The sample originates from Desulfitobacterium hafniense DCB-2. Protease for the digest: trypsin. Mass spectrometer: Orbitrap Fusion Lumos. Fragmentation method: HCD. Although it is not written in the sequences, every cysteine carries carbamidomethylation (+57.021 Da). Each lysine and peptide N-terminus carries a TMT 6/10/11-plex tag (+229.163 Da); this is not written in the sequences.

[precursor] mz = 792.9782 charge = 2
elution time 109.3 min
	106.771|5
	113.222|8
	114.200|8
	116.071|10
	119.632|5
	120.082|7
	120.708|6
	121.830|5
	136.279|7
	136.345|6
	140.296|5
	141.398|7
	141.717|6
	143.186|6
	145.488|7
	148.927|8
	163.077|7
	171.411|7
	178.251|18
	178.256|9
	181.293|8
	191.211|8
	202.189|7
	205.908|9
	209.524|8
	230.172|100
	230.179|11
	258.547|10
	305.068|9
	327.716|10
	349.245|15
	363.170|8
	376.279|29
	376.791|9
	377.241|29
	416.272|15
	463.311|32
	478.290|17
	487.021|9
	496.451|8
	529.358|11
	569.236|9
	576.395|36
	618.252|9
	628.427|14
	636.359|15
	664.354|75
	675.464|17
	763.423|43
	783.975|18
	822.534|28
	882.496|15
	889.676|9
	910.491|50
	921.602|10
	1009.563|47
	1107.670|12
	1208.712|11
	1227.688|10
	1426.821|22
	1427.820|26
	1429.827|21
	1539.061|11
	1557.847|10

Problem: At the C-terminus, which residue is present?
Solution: K (lysine).

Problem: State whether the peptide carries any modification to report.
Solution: The answer is no.

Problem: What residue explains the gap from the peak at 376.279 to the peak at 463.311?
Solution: Observed 87.032, residue mass 87.032, matched to serine (S).

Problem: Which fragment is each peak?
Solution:
y1: 376.279
y2: 463.311
y3: 576.395
y4: 675.464
y5: 822.534
y6: 921.602
y8: 1107.670
y9: 1208.712
b1: 377.241
b2: 478.290
b4: 664.354
b5: 763.423
b6: 910.491
b7: 1009.563
a1: 349.245
a4: 636.359
a6: 882.496
parent-H2O++: 783.975
immonium F: 120.082
tag ion: 230.172

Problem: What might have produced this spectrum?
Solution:
  FTGEVFVLSK [0.99]